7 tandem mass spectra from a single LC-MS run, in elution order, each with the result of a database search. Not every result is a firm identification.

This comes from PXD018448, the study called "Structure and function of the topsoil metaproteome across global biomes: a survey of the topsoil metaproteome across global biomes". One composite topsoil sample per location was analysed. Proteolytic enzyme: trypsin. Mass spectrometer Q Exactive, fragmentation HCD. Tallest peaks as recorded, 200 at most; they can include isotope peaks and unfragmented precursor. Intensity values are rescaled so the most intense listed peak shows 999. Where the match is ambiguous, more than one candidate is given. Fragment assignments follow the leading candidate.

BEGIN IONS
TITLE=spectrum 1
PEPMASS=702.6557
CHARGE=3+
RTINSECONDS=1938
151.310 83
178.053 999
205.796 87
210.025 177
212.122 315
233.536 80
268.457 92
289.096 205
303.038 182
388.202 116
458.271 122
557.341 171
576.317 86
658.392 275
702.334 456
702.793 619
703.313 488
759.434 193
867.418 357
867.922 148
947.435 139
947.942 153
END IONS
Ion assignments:
458.271  y4
557.341  y5 +V
658.392  y6 +T
759.434  y7 +T
867.418  y15^2
947.435  y16^2 +C(+57.02)
867.922  y15^2+i
947.942  y16^2+i
Call: DPC(+57.02)C(+57.02)C(+57.02)RPVSSQTTVSRPV [strong]
Theoretical neutral mass: 2104.9452 Da | Precursor mass error: +0.0 ppm | Share of listed intensity explained: 28% | Backbone bonds with an ion: 6 of 17

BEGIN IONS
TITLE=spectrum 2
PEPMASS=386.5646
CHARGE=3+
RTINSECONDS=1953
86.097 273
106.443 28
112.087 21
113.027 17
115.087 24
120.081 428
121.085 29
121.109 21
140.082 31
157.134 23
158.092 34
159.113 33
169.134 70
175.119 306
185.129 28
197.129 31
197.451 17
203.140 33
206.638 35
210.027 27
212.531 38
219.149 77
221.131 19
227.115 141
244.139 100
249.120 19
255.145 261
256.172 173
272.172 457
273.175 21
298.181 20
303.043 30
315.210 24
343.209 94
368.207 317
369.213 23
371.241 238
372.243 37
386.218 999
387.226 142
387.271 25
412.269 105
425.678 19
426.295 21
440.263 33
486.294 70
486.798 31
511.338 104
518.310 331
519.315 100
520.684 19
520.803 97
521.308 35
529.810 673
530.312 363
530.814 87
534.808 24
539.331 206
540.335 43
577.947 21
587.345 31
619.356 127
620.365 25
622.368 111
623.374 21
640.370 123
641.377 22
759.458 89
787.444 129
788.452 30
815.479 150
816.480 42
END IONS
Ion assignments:
175.119  y1 +R
272.172  y2 +P
371.241  y3 +V
518.310  y4 +F
619.356  y5 +T
815.479  y7 +PV
486.294  y8^2 +R
529.810  y9^2 +S
343.209  b3 +VSR
440.263  b4 +P
539.331  b5 +V
787.444  b7 +TF
158.092  y1-NH3
255.145  y2-NH3
520.803  y9-H2O^2
622.368  b6-H2O
159.113  a2
412.269  a4
511.338  a5
759.458  a7
169.134  internal-PV-CO
197.129  internal-PV
244.139  internal-SR
112.087  imm. R-NH3
120.081  imm. F
121.085  imm. F+i
273.175  y2+i
372.243  y3+i
486.798  y8^2+i
519.315  y4+i
521.308  y9-H2O^2+i
530.312  y9^2+i
530.814  y9^2+2i
540.335  b5+i
620.365  y5+i
623.374  b6-H2O+i
788.452  b7+i
816.480  y7+i
Call: VSRPVTFVPR [very strong]
Theoretical neutral mass: 1156.6717 Da | Precursor mass error: +0.3 ppm | Share of listed intensity explained: 64% | Backbone bonds with an ion: 9 of 9

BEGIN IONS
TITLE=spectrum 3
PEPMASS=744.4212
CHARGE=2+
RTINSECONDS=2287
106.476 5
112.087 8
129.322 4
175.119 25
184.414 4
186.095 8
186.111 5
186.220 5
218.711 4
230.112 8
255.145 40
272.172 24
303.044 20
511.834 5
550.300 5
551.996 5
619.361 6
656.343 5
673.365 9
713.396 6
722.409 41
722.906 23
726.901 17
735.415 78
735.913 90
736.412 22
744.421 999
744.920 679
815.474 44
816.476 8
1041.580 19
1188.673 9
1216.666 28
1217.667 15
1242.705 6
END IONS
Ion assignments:
175.119  y1 +R
272.172  y2 +P
619.361  y5 +TFV
815.474  y7 +PV
230.112  b2 +QT
673.365  b6
1216.666  b11
255.145  y2-NH3
1041.580  y9-NH3
656.343  b6-NH3
550.300  b10-H2O^2
1188.673  a11
735.415  precursor-H2O^2
735.913  precursor-NH3^2
744.421  precursor^2
112.087  imm. R-NH3
736.412  precursor-NH3^2+i
744.920  precursor^2+i
816.476  y7+i
1217.667  b11+i
Call: QTTVSRPVTFVPR [strong]
Theoretical neutral mass: 1486.8256 Da | Precursor mass error: +1.5 ppm | Share of listed intensity explained: 93% | Backbone bonds with an ion: 5 of 12

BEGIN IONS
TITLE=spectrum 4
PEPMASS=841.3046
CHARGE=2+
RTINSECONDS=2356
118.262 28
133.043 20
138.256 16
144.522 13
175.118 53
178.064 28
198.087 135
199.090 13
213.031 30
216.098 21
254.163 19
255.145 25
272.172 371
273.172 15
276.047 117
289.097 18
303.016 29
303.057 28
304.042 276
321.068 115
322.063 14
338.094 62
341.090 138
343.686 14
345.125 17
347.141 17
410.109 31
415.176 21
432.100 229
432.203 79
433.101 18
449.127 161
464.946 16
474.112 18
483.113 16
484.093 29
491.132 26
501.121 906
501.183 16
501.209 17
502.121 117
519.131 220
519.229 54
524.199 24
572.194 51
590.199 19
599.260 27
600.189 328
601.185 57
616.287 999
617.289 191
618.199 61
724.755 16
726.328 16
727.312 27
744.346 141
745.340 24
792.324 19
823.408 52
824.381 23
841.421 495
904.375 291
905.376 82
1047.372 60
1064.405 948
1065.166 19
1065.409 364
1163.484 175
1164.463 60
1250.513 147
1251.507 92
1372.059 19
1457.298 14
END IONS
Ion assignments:
175.118  y1 +R
272.172  y2 +P
432.203  y3 +C(+57.02)
519.229  y4 +S
616.287  y5 +P
744.346  y6 +Q
904.375  y7 +C(+57.02)
1064.405  y8 +C(+57.02)
1163.484  y9 +V
1250.513  y10 +S
304.042  b2 +C(+39.99)C(+57.02)
432.100  b3 +Q
519.131  b4 +S
618.199  b5 +V
254.163  y2-H2O
255.145  y2-NH3
415.176  y3-NH3
599.260  y5-NH3
726.328  y6-H2O
727.312  y6-NH3
1047.372  y8-NH3
524.199  y8-NH3^2
501.121  b4-H2O
600.189  b5-H2O
276.047  a2
198.087  internal-QS-H2O
216.098  internal-QS
289.097  internal-C(+57.02)Q
321.068  internal-C(+57.02)C(+57.02)
345.125  internal-PSC(+57.02)
449.127  internal-C(+57.02)C(+57.02)Q
133.043  imm. C(cam)
199.090  internal-QS-H2O+i
273.172  y2+i
433.101  b3+i
502.121  b4-H2O+i
617.289  y5+i
905.376  y7+i
1065.409  y8+i
1251.507  y10+i
Call: C(+39.99)C(+57.02)QSVC(+57.02)C(+57.02)QPSC(+57.02)PR [strong]
Theoretical neutral mass: 1680.5935 Da | Precursor mass error: +0.7 ppm | Share of listed intensity explained: 83% | Backbone bonds with an ion: 11 of 12

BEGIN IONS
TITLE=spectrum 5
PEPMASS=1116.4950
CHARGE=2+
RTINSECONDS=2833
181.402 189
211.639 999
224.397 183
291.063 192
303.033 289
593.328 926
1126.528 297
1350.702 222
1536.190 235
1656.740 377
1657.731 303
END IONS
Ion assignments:
593.328  y5
1126.528  y10
1656.740  y15
1657.731  y15+i
Call: ATIC(+57.02)EPSC(+57.02)SVSSC(+57.02)AQPVSYK as its M+1 isotope [weak]

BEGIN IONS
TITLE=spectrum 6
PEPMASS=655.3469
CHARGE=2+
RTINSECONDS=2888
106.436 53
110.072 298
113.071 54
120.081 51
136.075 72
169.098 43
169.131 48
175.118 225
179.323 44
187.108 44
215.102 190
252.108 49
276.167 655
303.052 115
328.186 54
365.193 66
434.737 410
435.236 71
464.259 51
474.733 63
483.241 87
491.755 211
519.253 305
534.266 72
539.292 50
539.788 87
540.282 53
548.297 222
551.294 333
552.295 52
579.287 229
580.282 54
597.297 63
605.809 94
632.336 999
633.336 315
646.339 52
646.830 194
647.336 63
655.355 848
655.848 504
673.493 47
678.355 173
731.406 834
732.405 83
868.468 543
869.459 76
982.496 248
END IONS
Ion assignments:
175.118  y1 +R
276.167  y2 +T
519.253  y4 +NE
632.336  y5 +L
731.406  y6 +V
868.468  y7 +H
434.737  y7^2
982.496  y8 +N
491.755  y8^2
548.297  y9^2 +L
605.809  y10^2 +D
215.102  b2 +VD
328.186  b3 +L
579.287  b5 +NH
678.355  b6 +V
483.241  y8-NH3^2
539.292  y9-H2O^2
539.788  y9-NH3^2
597.297  y10-NH3^2
187.108  a2
551.294  a5
646.339  precursor-H2O^2
646.830  precursor-NH3^2
252.108  internal-NH
365.193  internal-LNH
464.259  internal-LNHV
110.072  imm. H
435.236  y7^2+i
552.295  a5+i
633.336  y5+i
647.336  precursor-NH3^2+i
732.405  y6+i
Call: VDLNHVLNETR [very strong]
Theoretical neutral mass: 1308.6786 Da | Precursor mass error: +0.5 ppm | Share of listed intensity explained: 77% | Backbone bonds with an ion: 9 of 10

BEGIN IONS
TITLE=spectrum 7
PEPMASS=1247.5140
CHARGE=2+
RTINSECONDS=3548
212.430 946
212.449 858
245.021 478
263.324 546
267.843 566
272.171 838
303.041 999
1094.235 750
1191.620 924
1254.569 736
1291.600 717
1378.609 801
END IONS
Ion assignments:
272.171  y2 +PR
1291.600  y12
1378.609  y13 +S
Call: M(+15.99)TGSC(+57.02)C(+57.02)GPTFSSLSC(+57.02)GGGC(+57.02)LQPR as its M+1 isotope [weak]; or MTGSC(+57.02)C(+57.02)GP(+15.99)TFSSLSC(+57.02)GGGC(+57.02)LQPR as its M+1 isotope [very weak]
The fragments leave the site open.